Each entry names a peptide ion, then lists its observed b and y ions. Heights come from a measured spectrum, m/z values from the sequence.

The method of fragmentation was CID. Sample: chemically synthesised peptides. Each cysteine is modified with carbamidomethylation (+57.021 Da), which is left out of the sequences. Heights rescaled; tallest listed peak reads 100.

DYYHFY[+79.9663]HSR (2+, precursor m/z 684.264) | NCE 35
262.151	5	y(2)
279.098	4	b(2)
290.114	1	b(4)²⁺
395.158	8	y(5)²⁺
399.210	12	y(3)
442.161	8	b(3)
463.687	66	y(6)²⁺
485.163	4	b(6)²⁺
545.219	49	y(7)²⁺
553.692	8	b(7)²⁺
579.220	22	b(4)
597.208	15	b(8)²⁺
626.750	100	y(8)²⁺
642.240	37	y(4)
726.288	13	b(5)
789.308	56	y(5)
926.367	24	y(6)
969.318	13	b(6)
1089.430	5	y(7)
1106.377	6	b(7)
1193.409	4	b(8)
1252.494	1	y(8)

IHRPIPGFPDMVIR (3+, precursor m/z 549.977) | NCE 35
175.119	5	y(1)
204.129	1	b(3)²⁺
251.150	6	b(2)
259.660	3	y(4)²⁺
288.203	6	y(2)
309.198	8	b(5)²⁺
317.173	1	y(5)²⁺
357.724	8	b(6)²⁺
365.699	91	y(6)²⁺
386.235	11	b(7)²⁺
387.271	9	y(3)
407.251	10	b(3)
439.234	15	y(7)²⁺
459.769	97	b(8)²⁺
467.744	3	y(8)²⁺
504.304	6	b(4)
508.295	12	b(9)²⁺
516.271	61	y(9)²⁺
518.312	28	y(4)
565.809	7	b(10)²⁺
572.813	3	y(10)²⁺
617.388	32	b(5)
631.329	6	b(11)²⁺
633.339	24	y(5)
680.863	5	b(12)²⁺
699.390	43	y(12)²⁺
714.441	3	b(6)
730.392	100	y(6)
737.405	9	b(13)²⁺
767.919	16	y(13)²⁺
771.462	16	b(7)
877.460	3	y(7)
918.531	56	b(8)
934.482	8	y(8)
1031.534	5	y(9)

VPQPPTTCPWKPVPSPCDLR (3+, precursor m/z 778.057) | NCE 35
288.203	9	y(2)
325.187	3	b(3)
422.703	4	y(7)²⁺
520.763	1	y(9)²⁺
584.811	2	y(10)²⁺
660.313	2	y(5)
695.353	2	b(12)²⁺
721.388	1	b(7)
726.377	4	y(12)²⁺
744.887	22	b(13)²⁺
747.345	2	y(6)
806.392	3	y(13)²⁺
844.398	19	y(7)
881.419	7	b(8)
955.966	10	y(16)²⁺
1004.493	100	y(17)²⁺
1022.985	26	b(18)²⁺
1040.519	29	y(9)
1068.522	8	y(18)²⁺
1079.527	2	b(19)²⁺
1117.048	1	y(19)²⁺
1164.551	11	b(10)
1292.646	3	b(11)

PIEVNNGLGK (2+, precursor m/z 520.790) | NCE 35
204.134	4	y(2)
211.144	19	b(2)
244.645	2	y(5)²⁺
317.218	1	y(3)
340.187	13	b(3)
374.240	4	y(4)
439.255	9	b(4)
472.264	4	y(9)²⁺
488.283	8	y(5)
553.298	1	b(5)
602.326	17	y(6)
667.341	2	b(6)
701.394	27	y(7)
830.437	100	y(8)
837.446	1	b(8)
894.468	2	b(9)
943.521	8	y(9)

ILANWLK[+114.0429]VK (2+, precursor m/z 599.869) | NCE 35
227.175	31	b(2)
246.181	13	y(2)
298.213	13	b(3)
301.205	3	y(4)²⁺
394.245	2	y(5)²⁺
412.255	13	b(4)
451.266	6	y(6)²⁺
477.282	5	b(7)²⁺
486.785	83	y(7)²⁺
488.319	48	y(3)
526.816	11	b(8)²⁺
543.327	57	y(8)²⁺
711.419	16	b(6)
787.482	44	y(5)
901.525	47	y(6)
953.557	15	b(7)
972.562	100	y(7)
1052.625	28	b(8)
1085.647	5	y(8)

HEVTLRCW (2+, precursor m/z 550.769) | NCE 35
205.097	7	y(1)
267.109	36	b(2)
317.660	1	y(4)²⁺
365.128	6	y(2)
366.177	9	b(3)
368.184	2	y(5)²⁺
368.709	3	b(6)²⁺
417.718	3	y(6)²⁺
448.724	16	b(7)²⁺
467.225	7	b(4)
482.239	6	y(7)²⁺
521.229	16	y(3)
580.309	4	b(5)
634.313	15	y(4)
735.361	48	y(5)
736.410	24	b(6)
834.429	100	y(6)
896.441	5	b(7)
963.472	40	y(7)

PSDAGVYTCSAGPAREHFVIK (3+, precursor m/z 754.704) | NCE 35
260.197	2	y(2)
300.119	15	b(3)
322.200	1	y(5)²⁺
359.265	2	y(3)
371.156	9	b(4)
386.721	2	y(6)²⁺
428.178	7	b(5)
464.772	2	y(7)²⁺
500.290	5	y(8)²⁺
506.334	3	y(4)
527.246	14	b(6)
548.817	4	y(9)²⁺
577.327	7	y(10)²⁺
612.846	3	y(11)²⁺
643.393	7	y(5)
656.362	7	y(12)²⁺
690.309	20	b(7)
736.377	54	y(13)²⁺
745.838	47	b(15)²⁺
772.435	4	y(6)
786.901	24	y(14)²⁺
791.357	3	b(8)
810.360	4	b(16)²⁺
868.433	100	y(15)²⁺
878.889	2	b(17)²⁺
917.967	23	y(16)²⁺
928.536	2	y(7)
946.478	99	y(17)²⁺
951.388	4	b(9)
952.423	9	b(18)²⁺
981.996	40	y(18)²⁺
999.573	3	y(8)
1001.957	14	b(19)²⁺
1038.420	3	b(10)
1039.510	61	y(19)²⁺
1058.500	17	b(20)²⁺
1083.026	52	y(20)²⁺
1096.626	2	y(9)
1109.457	2	b(11)
1153.648	3	y(10)
1263.531	2	b(13)
1334.568	2	b(14)

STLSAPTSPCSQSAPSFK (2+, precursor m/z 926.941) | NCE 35
294.181	3	y(2)
381.213	4	y(3)
389.203	5	b(4)
460.240	11	b(5)
478.266	42	y(4)
506.232	1	y(9)²⁺
549.303	9	y(5)
554.758	5	y(10)²⁺
557.293	5	b(6)
598.274	6	y(11)²⁺
636.335	10	y(6)
648.798	2	y(12)²⁺
658.341	5	b(7)
697.324	74	y(13)²⁺
732.843	28	y(14)²⁺
745.373	14	b(8)
764.394	3	y(7)
776.359	11	y(15)²⁺
832.901	12	y(16)²⁺
842.425	8	b(9)
851.426	9	y(8)
883.425	26	y(17)²⁺
1002.456	6	b(10)
1011.456	3	y(9)
1089.488	4	b(11)
1108.509	53	y(10)
1195.541	18	y(11)
1217.547	5	b(12)
1296.589	4	y(12)
1304.579	7	b(13)
1375.616	31	b(14)
1393.642	100	y(13)
1464.679	8	y(14)
1472.669	7	b(15)
1551.711	2	y(15)
1559.701	2	b(16)
1706.769	5	b(17)

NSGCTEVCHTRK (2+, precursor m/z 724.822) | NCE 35
259.104	10	b(3)
303.214	10	y(2)
404.262	30	y(3)
419.134	10	b(4)
465.235	5	y(7)²⁺
515.759	5	y(8)²⁺
520.182	5	b(5)
523.195	15	b(9)²⁺
541.320	50	y(4)
573.719	20	b(10)²⁺
595.774	30	y(9)²⁺
624.285	100	y(10)²⁺
649.225	20	b(6)
651.769	95	b(11)²⁺
667.801	80	y(11)²⁺
701.351	95	y(5)
800.420	65	y(6)
908.324	5	b(8)
929.462	35	y(7)
1030.510	45	y(8)
1045.383	25	b(9)
1146.430	10	b(10)
1190.541	10	y(9)
1247.562	10	y(10)

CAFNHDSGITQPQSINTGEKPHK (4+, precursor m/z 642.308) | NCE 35
266.149	2	y(7)³⁺
284.172	2	y(2)
373.140	3	b(6)²⁺
379.143	2	b(3)
381.224	2	y(3)
398.719	2	y(7)²⁺
416.656	2	b(7)²⁺
445.167	2	b(8)²⁺
445.905	13	y(12)³⁺
455.741	1	y(8)²⁺
488.592	3	y(13)³⁺
493.186	3	b(4)
501.709	8	b(9)²⁺
509.319	3	y(4)
512.283	3	y(9)²⁺
522.274	3	y(14)³⁺
552.232	8	b(10)²⁺
555.799	5	y(10)²⁺
559.969	3	y(15)³⁺
578.976	4	y(16)³⁺
607.987	4	y(17)³⁺
616.262	18	b(11)²⁺
619.828	8	y(11)²⁺
630.245	12	b(5)
664.788	1	b(12)²⁺
668.354	100	y(12)²⁺
692.015	2	y(19)³⁺
695.383	1	y(6)
728.817	1	b(13)²⁺
730.030	3	y(20)³⁺
732.384	7	y(13)²⁺
745.272	4	b(6)
761.687	2	b(21)³⁺
779.052	16	y(21)³⁺
782.908	15	y(14)²⁺
796.431	2	y(7)
802.731	2	y(22)³⁺
807.373	5	b(22)³⁺
832.304	2	b(7)
839.450	2	y(15)²⁺
867.960	3	y(16)²⁺
885.897	4	b(16)²⁺
889.326	5	b(8)
910.474	2	y(8)
911.476	7	y(17)²⁺
968.990	3	y(18)²⁺
1002.410	12	b(9)
1029.453	2	b(19)²⁺
1103.458	2	b(10)
1231.516	2	b(11)

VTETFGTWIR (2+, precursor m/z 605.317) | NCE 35
175.119	4	y(1)
201.123	11	b(2)
288.203	13	y(2)
330.166	6	b(3)
390.214	2	y(6)²⁺
431.214	19	b(4)
474.282	27	y(3)
505.259	9	y(8)²⁺
555.783	14	y(9)²⁺
575.330	16	y(4)
578.282	30	b(5)
632.352	100	y(5)
635.304	7	b(6)
736.351	6	b(7)
779.420	47	y(6)
880.468	43	y(7)
922.430	6	b(8)
1009.510	50	y(8)
1035.515	9	b(9)
1110.558	4	y(9)

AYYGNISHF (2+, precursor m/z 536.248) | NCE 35
166.086	3	y(1)
235.108	27	b(2)
303.145	5	y(2)
390.177	20	y(3)
398.171	13	b(3)
419.198	37	y(7)²⁺
453.709	6	b(8)²⁺
455.193	3	b(4)
500.730	8	y(8)²⁺
503.261	8	y(4)
569.235	3	b(5)
617.304	8	y(5)
674.326	39	y(6)
682.320	6	b(6)
769.352	2	b(7)
837.389	100	y(7)
906.410	5	b(8)